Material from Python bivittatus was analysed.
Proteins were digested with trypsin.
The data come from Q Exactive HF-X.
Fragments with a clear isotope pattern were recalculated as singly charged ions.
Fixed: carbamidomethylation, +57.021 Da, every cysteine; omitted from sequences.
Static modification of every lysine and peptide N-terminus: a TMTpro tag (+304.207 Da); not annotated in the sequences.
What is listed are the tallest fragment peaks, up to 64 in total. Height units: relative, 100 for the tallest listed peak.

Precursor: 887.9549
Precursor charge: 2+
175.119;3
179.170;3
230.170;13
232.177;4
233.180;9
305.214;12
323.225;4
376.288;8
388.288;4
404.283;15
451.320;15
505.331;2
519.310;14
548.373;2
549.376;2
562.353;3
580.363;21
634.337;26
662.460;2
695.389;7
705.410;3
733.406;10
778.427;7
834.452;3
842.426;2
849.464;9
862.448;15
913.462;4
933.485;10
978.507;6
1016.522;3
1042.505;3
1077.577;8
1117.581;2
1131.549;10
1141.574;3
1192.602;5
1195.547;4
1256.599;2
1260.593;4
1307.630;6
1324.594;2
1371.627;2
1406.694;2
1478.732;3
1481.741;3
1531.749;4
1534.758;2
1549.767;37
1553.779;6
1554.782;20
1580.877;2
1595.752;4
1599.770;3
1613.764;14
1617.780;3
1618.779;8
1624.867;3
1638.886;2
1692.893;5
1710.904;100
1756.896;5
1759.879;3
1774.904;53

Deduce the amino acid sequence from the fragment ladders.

For precursor m/z 887.9549 and charge 2+: neutral mass 1773.895 Da.

y series, C-terminal residue first, counted from water plus a proton (19.018):
y1 451.320: +432.302 = K(+304.21)
y2 580.363: +129.043 = E
y3 695.389: +115.026 = D
y4 842.426: +147.037 = M(+15.99)
y5 913.462: +71.036 = A
y6 1042.505: +129.043 = E
y7 1141.574: +99.069 = V
y8 1256.599: +115.025 = D
y9 1371.627: +115.028 = D
MH+ - last y ion: 403.28 = V with the terminal +304.21

The b series is read from the N-terminus and starts from a proton (1.007):
b1 404.283: +403.276 = V with the terminal +304.21
b2 519.310: +115.027 = D
b3 634.337: +115.027 = D
b4 733.406: +99.069 = V
b5 862.448: +129.042 = E
b6 933.485: +71.037 = A
b8 1195.547: +262.062 = a gap, perhaps D + M(+15.99), or M + M
b9 1324.594: +129.047 = E
Delta mass, final b ion to full peptide (MH+ minus water): 432.30 = K(+304.21)

VDDVEAM(+15.99)DEK, calculated mass 1773.895 Da, is the peptide that was matched.

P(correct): 99%
Peak identities:
305.214 whole tag
376.288 a1
404.283 b1
451.320 y1
519.310 b2
562.353 y2-H2O
580.363 y2
634.337 b3
695.389 y3
705.410 a4
733.406 b4
778.427 y4-CH4SO
834.452 a5
842.426 y4
849.464 y5-CH4SO
862.448 b5
913.462 y5
933.485 b6
978.507 y6-CH4SO
1016.522 b7-CH4SO
1042.505 y6
1077.577 y7-CH4SO
1131.549 b8-CH4SO
1141.574 y7
1192.602 y8-CH4SO
1195.547 b8
1256.599 y8
1260.593 b9-CH4SO
1307.630 y9-CH4SO
1324.594 b9
1371.627 y9
1774.904 prec